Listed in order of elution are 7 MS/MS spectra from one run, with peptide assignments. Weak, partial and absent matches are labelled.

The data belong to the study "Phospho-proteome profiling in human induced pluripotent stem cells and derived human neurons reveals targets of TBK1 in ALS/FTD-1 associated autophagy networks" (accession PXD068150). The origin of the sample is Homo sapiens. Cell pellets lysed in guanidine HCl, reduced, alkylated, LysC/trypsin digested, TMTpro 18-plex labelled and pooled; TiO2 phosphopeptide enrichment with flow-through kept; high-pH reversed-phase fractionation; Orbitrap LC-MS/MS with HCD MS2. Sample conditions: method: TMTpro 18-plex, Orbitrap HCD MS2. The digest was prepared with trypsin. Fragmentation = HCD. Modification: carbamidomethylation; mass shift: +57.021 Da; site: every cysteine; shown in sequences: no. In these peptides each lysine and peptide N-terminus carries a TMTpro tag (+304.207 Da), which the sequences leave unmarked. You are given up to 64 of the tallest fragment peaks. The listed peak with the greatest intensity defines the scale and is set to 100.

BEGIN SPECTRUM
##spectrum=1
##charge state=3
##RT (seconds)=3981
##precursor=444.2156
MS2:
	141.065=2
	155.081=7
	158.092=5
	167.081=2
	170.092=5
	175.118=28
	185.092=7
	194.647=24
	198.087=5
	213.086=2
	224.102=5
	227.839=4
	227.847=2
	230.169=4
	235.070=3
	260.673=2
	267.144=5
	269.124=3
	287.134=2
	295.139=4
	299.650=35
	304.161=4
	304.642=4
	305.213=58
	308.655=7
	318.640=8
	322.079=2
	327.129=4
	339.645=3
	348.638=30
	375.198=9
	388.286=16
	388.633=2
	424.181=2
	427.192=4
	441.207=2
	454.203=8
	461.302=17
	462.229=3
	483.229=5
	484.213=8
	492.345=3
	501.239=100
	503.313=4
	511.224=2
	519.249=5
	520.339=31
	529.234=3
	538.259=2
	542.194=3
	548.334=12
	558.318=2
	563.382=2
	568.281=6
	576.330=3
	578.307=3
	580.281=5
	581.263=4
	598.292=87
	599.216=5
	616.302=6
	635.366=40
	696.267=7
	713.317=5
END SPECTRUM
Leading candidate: GSVSPGEAS[+79.9663]R
Probability correct: 55%
Alternative assignments: GSVSGPEAS[+79.9663]R, 20%
Peak labels (top candidate): 175.12 [y1]; 542.19 [y4]; 599.22 [y5]; 696.27 [y6]; 348.64 [y6^2]; 548.33 [b3]; 635.37 [b4]; 158.09 [y1-NH3]; 501.24 [y5-H3PO4]; 598.29 [y6-H3PO4]; 299.65 [y6-H3PO4^2]; 520.34 [a3]; 155.08 [internal PG]; 167.08 [internal SP-H2O]; 185.09 [internal SP]; 305.21 [whole tag]

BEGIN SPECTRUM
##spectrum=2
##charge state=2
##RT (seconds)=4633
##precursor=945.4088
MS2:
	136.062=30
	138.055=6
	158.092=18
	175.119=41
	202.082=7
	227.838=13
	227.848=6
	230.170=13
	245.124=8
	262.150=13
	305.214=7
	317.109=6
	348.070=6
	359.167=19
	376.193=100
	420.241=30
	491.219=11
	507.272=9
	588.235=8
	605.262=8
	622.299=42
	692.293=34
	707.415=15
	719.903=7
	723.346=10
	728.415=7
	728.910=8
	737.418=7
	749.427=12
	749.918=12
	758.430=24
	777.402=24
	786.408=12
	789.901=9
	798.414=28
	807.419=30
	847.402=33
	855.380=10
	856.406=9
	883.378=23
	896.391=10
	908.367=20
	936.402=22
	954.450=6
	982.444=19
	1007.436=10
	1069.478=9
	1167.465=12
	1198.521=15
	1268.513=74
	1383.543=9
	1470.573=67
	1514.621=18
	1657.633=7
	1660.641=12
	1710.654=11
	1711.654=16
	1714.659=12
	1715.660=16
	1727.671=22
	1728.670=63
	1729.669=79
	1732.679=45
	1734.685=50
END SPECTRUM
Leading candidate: DSDTCVSESNDNSR
Probability correct: 99%
Alternative assignments: n/a
Peak labels: 175.12 [y1]; 262.15 [y2]; 376.19 [y3]; 491.22 [y4]; 605.26 [y5]; 692.29 [y6]; 908.37 [y8]; 1007.44 [y9]; 1167.47 [y10]; 1268.51 [y11]; 1383.54 [y12]; 1470.57 [y13]; 420.24 [b1]; 507.27 [b2]; 622.30 [b3]; 723.35 [b4]; 883.38 [b5]; 982.44 [b6]; 1069.48 [b7]; 1198.52 [b8]; 1514.62 [b11]; 158.09 [y1-NH3]; 245.12 [y2-NH3]; 359.17 [y3-NH3]; 588.24 [y5-NH3]; 855.38 [a5]; 954.45 [a6]; 936.40 [p-H2O^2]; 202.08 [internal SN]; 317.11 [internal SND]; 305.21 [whole tag]

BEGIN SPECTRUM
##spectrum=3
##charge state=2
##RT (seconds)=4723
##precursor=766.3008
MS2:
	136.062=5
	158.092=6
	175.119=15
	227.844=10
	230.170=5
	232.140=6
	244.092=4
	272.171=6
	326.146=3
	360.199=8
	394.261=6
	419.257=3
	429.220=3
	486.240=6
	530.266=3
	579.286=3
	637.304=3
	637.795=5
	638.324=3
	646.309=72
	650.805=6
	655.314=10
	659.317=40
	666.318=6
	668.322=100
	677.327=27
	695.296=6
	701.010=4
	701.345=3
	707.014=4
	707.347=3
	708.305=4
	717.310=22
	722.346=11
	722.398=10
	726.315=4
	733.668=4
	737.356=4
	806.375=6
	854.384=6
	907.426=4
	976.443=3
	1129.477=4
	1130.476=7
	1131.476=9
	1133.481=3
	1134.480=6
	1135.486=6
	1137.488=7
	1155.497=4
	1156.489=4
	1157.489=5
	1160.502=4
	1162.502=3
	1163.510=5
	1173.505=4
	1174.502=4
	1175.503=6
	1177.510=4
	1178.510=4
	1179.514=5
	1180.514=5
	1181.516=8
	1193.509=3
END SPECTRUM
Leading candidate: NCSAS[+79.9663]TS[+79.9663]QGR
Probability correct: 95%
Alternative assignments: n/a
Peak labels: 175.12 [y1]; 232.14 [y2]; 360.20 [y3]; 419.26 [b1]; 579.29 [b2]; 666.32 [b3]; 737.36 [b4]; 158.09 [y1-NH3]; 429.22 [y4-H3PO4]; 530.27 [y5-H3PO4]; 806.38 [b5-H3PO4]; 907.43 [b6-H3PO4]; 638.32 [a3]; 717.31 [p-H3PO4^2]

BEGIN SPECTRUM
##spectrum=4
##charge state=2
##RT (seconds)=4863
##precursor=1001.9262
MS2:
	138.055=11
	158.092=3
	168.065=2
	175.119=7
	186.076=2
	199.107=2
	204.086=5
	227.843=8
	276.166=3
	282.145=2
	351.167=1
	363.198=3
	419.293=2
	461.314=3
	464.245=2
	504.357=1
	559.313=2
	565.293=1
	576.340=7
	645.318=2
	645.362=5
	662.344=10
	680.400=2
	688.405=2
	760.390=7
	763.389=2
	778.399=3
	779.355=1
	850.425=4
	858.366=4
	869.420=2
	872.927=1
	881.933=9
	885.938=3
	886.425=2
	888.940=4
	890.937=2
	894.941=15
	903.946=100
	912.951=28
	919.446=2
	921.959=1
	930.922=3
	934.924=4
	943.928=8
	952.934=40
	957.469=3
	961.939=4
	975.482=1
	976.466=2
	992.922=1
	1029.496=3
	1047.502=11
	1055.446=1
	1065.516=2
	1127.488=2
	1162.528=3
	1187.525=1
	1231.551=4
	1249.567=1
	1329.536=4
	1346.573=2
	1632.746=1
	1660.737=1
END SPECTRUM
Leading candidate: RDS[+79.9663]DAGS[+79.9663]STPTTSTR
Probability correct: 85%
Alternative assignments: RDS[+79.9663]DAGSS[+79.9663]TPTTSTR, 10%
Peak labels (top candidate): 175.12 [y1]; 276.17 [y2]; 363.20 [y3]; 464.25 [y4]; 565.29 [y5]; 662.34 [y6]; 763.39 [y7]; 850.43 [y8]; 461.31 [b1]; 576.34 [b2]; 858.37 [b4]; 158.09 [y1-NH3]; 645.32 [y6-NH3]; 919.45 [y9-H3PO4]; 976.47 [y10-H3PO4]; 1047.50 [y11-H3PO4]; 1162.53 [y12-H3PO4]; 1329.54 [y13-H3PO4]; 559.31 [b2-NH3]; 645.36 [b3-H3PO4]; 760.39 [b4-H3PO4]; 1055.45 [b7-H3PO4]; 952.93 [p-H3PO4^2]; 992.92 [p-H2O^2]

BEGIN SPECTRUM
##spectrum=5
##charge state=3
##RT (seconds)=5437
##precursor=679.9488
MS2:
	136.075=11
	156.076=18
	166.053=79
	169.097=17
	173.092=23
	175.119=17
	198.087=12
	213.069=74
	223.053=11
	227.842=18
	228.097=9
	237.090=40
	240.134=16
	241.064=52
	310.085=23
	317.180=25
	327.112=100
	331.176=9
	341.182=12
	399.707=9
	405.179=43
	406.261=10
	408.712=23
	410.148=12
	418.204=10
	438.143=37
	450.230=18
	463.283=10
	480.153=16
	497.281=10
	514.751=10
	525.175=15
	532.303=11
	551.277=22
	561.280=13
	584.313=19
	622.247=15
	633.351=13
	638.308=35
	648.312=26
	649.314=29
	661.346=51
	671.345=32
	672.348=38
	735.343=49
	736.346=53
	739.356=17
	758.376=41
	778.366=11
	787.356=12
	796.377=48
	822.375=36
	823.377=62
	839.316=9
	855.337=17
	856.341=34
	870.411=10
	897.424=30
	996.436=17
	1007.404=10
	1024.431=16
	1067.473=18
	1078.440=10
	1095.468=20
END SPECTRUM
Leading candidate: TGS[+79.9663]ES[+79.9663]SQTGTSTTSSR
Probability correct: 50%
Alternative assignments: TGS[+79.9663]ESS[+79.9663]QTGTSTTSSR, 45%
Peak labels (top candidate): 175.12 [y1]; 450.23 [y4]; 551.28 [y5]; 638.31 [y6]; 739.36 [y7]; 796.38 [y8]; 897.42 [y9]; 406.26 [b1]; 463.28 [b2]; 778.37 [y8-H2O]; 532.30 [b3-H3PO4]; 661.35 [b4-H3PO4]

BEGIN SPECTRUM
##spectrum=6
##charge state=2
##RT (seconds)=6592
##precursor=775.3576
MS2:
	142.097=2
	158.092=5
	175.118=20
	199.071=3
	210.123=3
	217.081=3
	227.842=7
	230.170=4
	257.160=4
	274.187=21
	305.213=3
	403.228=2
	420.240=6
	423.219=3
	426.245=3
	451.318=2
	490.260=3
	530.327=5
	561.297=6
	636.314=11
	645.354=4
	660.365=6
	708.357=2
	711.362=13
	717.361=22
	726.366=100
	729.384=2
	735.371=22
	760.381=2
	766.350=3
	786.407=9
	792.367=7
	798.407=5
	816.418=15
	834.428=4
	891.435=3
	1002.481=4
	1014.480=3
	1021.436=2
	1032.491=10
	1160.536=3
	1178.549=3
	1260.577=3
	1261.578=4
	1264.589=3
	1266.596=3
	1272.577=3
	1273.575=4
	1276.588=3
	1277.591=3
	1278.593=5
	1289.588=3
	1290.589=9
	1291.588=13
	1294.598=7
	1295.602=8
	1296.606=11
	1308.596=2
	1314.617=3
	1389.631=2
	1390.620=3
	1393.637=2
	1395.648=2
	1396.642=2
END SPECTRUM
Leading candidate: DTDSS[+79.9663]VASEVR
Probability correct: 80%
Alternative assignments: DTDS[+79.9663]SVASEVR, 15%
Peak labels (top candidate): 175.12 [y1]; 274.19 [y2]; 403.23 [y3]; 490.26 [y4]; 561.30 [y5]; 660.37 [y6]; 420.24 [b1]; 636.31 [b3]; 158.09 [y1-NH3]; 257.16 [y2-NH3]; 729.38 [y7-H3PO4]; 816.42 [y8-H3PO4]; 1032.49 [y10-H3PO4]; 792.37 [b5-H3PO4]; 891.44 [b6-H3PO4]; 1178.55 [b9-H3PO4]; 726.37 [p-H3PO4^2]; 766.35 [p-H2O^2]; 199.07 [internal TD-H2O]; 217.08 [internal TD]; 305.21 [whole tag]

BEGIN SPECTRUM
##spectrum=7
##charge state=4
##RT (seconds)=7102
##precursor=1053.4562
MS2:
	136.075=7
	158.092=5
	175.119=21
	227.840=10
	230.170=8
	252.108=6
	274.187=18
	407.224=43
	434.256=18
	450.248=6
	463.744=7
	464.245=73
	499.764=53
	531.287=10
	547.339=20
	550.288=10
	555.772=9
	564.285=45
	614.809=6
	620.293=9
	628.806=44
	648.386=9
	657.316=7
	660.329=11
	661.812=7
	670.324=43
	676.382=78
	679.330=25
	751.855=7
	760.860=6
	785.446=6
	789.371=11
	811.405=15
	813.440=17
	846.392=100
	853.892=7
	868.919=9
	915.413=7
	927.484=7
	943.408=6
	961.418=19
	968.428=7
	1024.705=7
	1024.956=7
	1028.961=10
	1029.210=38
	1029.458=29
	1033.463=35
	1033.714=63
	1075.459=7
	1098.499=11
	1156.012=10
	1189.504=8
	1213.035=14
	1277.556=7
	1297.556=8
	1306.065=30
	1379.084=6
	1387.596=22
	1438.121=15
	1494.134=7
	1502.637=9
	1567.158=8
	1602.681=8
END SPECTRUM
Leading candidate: ELEHNAEET[+79.9663]YGENDENTDDKNNDGEEQEVR
Probability correct: 70%
Alternative assignments: ELEHNAEETY[+79.9663]GENDENTDDKNNDGEEQEVR, 30%
Peak labels (top candidate): 175.12 [y1]; 274.19 [y2]; 531.29 [y4]; 660.33 [y5]; 789.37 [y6]; 846.39 [y7]; 961.42 [y8]; 1075.46 [y9]; 1189.50 [y10]; 811.41 [y11^2]; 868.92 [y12^2]; 1098.50 [y16^2]; 1156.01 [y17^2]; 1213.04 [y18^2]; 1277.56 [y19^2]; 1306.07 [y20^2]; 1387.60 [y21^2]; 434.26 [b1]; 547.34 [b2]; 676.38 [b3]; 813.44 [b4]; 407.22 [b4^2]; 927.48 [b5]; 464.25 [b5^2]; 499.76 [b6^2]; 564.29 [b7^2]; 628.81 [b8^2]; 158.09 [y1-NH3]; 943.41 [y8-H2O]; 1297.56 [y20-NH3^2]; 1379.08 [y21-NH3^2]; 555.77 [b7-NH3^2]; 620.29 [b8-NH3^2]; 670.32 [b9-H3PO4^2]; 751.86 [b10-H3PO4^2]; 1502.64 [b20-H2O^2]; 648.39 [a3]; 785.45 [a4]; 1028.96 [p-H3PO4^4]; 252.11 [internal HN]; 136.08 [imm. Y]; 1029.21 [p-H3PO4^4 13C]; 1029.46 [p-H3PO4^4 13C2]